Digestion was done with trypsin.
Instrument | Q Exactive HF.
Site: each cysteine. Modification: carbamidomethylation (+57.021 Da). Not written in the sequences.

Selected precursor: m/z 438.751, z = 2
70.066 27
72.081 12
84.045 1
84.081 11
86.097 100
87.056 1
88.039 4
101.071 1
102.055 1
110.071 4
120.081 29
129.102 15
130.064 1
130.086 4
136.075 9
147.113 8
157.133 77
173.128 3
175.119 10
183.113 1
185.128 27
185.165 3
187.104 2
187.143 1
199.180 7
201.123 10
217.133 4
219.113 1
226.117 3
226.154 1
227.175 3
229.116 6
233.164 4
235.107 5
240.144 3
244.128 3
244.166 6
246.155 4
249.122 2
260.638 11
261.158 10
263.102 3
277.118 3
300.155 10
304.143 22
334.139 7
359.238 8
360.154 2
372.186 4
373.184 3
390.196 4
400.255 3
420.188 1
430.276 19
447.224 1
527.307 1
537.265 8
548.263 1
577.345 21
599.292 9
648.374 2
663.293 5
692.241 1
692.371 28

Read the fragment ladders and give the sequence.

Neutral mass 875.487 Da (precursor m/z 438.751, 2+).

Here is the y series, read from the C-terminus and starting from water plus a proton (19.018):
y1 175.119: +156.101 = R
y2 246.155: +71.036 = A
y3 359.238: +113.083 = L/I
y4 430.276: +71.038 = A
y5 577.345: +147.069 = F
y6 692.371: +115.026 = D
Remaining mass between the last y ion and MH+: 184.12 = perhaps A + L/I (order unknown)

b series, reading in from the N-terminus, initial value a proton (1.007):
b2 185.128: +184.121 = perhaps A + L/I (order unknown)
b3 300.155: +115.027 = D
b4 447.224: +147.069 = F

Reading, N- to C-terminus: (184.121 Da)DFALAR (unresolved stretches are given as masses). L = Leu or Ile.

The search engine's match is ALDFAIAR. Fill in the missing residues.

184.121 = AL (calculated 184.121)
Calculated mass 875.487 Da; observed 875.487 Da.

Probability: 99%
Ion assignments: Imm-L/I at 86.097 | Imm-D at 88.039 | Imm-F at 120.081 | a(2) at 157.133 | y(1) at 175.119 | b(2) at 185.128 | int. LD-CO at 201.123 | int. FA at 219.113 | int. LD at 229.116 | int. DF-CO at 235.107 | y(2) at 246.155 | int. DF at 263.102 | b(3) at 300.155 | int. DFA at 334.139 | y(3) at 359.238 | y(4) at 430.276 | b(4) at 447.224 | y(5) at 577.345 | y(6) at 692.371
Likely also present: RM[Oxidation]PFDLFENK (3+, m/z 438.22): y(1) at 147.113 | b(2) at 304.143 | y(3) at 390.196 | y(4) at 537.265 | b(4) at 548.263 | b(5) at 663.293